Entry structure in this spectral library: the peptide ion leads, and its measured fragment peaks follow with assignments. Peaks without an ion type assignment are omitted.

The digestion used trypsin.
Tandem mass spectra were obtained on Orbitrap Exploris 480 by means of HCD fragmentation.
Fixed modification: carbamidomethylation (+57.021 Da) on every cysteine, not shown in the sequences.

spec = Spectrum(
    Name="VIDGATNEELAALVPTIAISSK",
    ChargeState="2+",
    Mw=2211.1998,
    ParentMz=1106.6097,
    mz_values=[185.164,213.158,230.112,244.091,321.175,327.128,328.183,345.138,357.174,383.224,385.205,428.246,434.259,456.244,496.311,505.295,539.281,557.295,618.376,671.333,782.361,783.352,800.373,816.477,911.403,912.393,915.546,929.415,1025.480,1028.630,1042.499,1095.525,1096.516,1099.665,1113.539,1166.572,1167.553,1170.703,1184.571,1280.640,1283.790,1297.647,1396.728,1412.828,1541.874],
    intensity_values=[5.44,2.51,7.60,4.84,14.34,2.42,2.57,3.13,2.68,5.14,2.36,2.68,6.87,4.05,2.85,15.05,4.65,3.48,3.36,3.15,2.81,4.69,8.92,100.00,3.73,5.31,31.86,9.91,3.36,24.56,5.89,2.45,4.04,37.04,6.37,2.76,4.59,38.99,10.16,2.75,18.97,4.95,3.05,13.53,6.41],
    annotation=["a2","b2","int(GAT)","int(NE)","y3","int(TNE-H2O)","b3","int(TNE)","int(IDGA)","int(PTIA)","b4","a5","y4","b5","int(PTIAI)","y5","b6-H2O","b6","y6","b7","b8-H2O","b8-NH3","b8","y8","b9-H2O","b9-NH3","y9","b9","b10-NH3","y10","b10","b11-H2O","b11-NH3","y11","b11","b12-H2O","b12-NH3","y12","b12","b13-NH3","y13","b13","b14","y14","y15"]
)
Probability correct: 99%

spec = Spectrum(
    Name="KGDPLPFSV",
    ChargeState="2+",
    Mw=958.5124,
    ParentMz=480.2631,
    mz_values=[118.086,120.081,187.108,205.118,217.133,245.128,301.150,304.673,314.150,332.159,352.189,398.204,431.230,449.239,471.260,511.287,727.416,755.407,824.428,842.437],
    intensity_values=[28.96,100.00,6.15,39.75,7.78,9.86,11.49,11.38,3.53,7.39,3.57,3.31,6.34,10.33,3.36,47.71,7.91,33.57,6.94,14.89],
    annotation=["y1","imm(F)","y2-H2O","y2","int(PF-CO)","int(PF)","b3","b6^2","int(PFS-H2O)","int(PFS)","y3","b4","y4-H2O","y4","parent-H2O^2","b5","a7","b7","b8-H2O","b8"]
)
Probability correct: 99%

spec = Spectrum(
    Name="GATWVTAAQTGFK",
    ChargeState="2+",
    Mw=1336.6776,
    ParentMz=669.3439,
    mz_values=[120.080,129.066,129.102,147.113,159.091,230.113,398.181,412.219,452.250,651.344,704.372,722.383,823.430,922.497,1108.576],
    intensity_values=[9.99,13.72,36.32,17.39,42.84,13.99,15.70,13.09,14.33,24.77,10.21,23.90,100.00,59.22,11.72],
    annotation=["imm(F)","b2","y1-H2O","y1","imm(W)","b3","b4-H2O","y8^2","y4","y6","y7-H2O","y7","y8","y9","y10"]
)
Probability correct: 99%

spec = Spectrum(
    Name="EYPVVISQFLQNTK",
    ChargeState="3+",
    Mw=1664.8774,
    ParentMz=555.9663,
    mz_values=[101.071,102.055,120.081,129.102,130.086,136.075,147.112,169.133,185.164,197.128,201.122,213.159,216.097,233.164,261.158,265.118,275.103,293.112,296.196,362.204,409.281,430.734,471.221,472.249,473.234,489.232,490.261,570.291,588.302,603.345,624.373,701.388,750.414,861.444,878.469,948.478,965.501,1078.585,1177.655],
    intensity_values=[27.91,8.69,100.00,26.00,8.90,34.13,20.79,36.99,23.16,46.14,11.32,19.40,19.04,22.79,15.11,55.62,8.53,12.35,44.80,21.58,10.90,8.69,19.42,14.93,19.68,10.82,39.16,17.22,26.88,67.97,8.71,9.12,76.42,12.65,12.99,10.82,33.23,13.71,10.80],
    annotation=["imm(Q)","a1","imm(F)","y1-H2O","y1-NH3","imm(Y)","y1","int(PV-CO)","int(VI-CO)","int(PV)","int(IS)","int(VI)","int(SQ)","int(FL-CO)","int(FL)","a2","b2-H2O","b2","int(PVV)","y3","int(PVVI)","y7-H2O^2","b4-H2O","y4-H2O","y4-NH3","b4","y4","b5-H2O","b5","y5","int(PVVISQ)","b6","y6","y7-NH3","y7","y8-NH3","y8","y9","y10"]
)
Probability correct: 99%

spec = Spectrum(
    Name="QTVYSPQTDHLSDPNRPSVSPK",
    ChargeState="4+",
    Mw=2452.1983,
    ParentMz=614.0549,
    mz_values=[101.071,110.071,129.102,130.086,136.075,147.113,185.092,202.118,212.103,223.107,226.119,230.113,244.165,251.102,311.171,491.277,561.264,592.306,596.345,609.553,609.804,625.649,648.851,654.660,709.015,717.375,727.829,774.889,825.416,889.442,937.971],
    intensity_values=[13.18,7.73,23.79,4.97,55.51,16.49,11.63,7.04,11.92,8.78,7.92,10.10,21.26,8.79,6.15,100.00,5.84,8.01,5.67,44.73,58.40,70.52,6.85,38.55,13.00,9.84,23.57,5.27,16.93,6.96,19.46],
    annotation=["a1","imm(H)","y1-H2O","y1-NH3","imm(Y)","y1","int(SP)","a2","b2-H2O","int(YS-CO)","int(PQ)","b2","y2","int(YS)","b3-H2O","y9^2","b5-H2O","y11^2","y6-H2O","parent-H2O^4","parent-NH3^4","y17^3","y12^2","y18^3","y19^3","y13^2","b13-H2O^2","y14^2","y15^2","y16^2","y17^2"]
)
Probability correct: 99%